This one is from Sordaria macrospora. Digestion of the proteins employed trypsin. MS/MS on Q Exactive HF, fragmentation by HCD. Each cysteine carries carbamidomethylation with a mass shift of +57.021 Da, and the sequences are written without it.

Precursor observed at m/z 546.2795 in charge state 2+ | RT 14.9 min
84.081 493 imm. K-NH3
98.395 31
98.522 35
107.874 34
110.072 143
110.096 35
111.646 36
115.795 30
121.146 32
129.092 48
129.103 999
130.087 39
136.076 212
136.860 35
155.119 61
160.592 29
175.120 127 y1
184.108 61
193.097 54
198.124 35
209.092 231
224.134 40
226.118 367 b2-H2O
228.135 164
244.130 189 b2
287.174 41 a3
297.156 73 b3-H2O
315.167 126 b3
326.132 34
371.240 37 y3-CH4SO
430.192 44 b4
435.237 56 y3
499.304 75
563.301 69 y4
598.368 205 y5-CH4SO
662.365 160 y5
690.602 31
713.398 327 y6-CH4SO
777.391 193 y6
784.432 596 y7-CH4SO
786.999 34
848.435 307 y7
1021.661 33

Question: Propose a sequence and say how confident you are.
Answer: DKADVQM[Oxidation]LR
Certainty: 0.99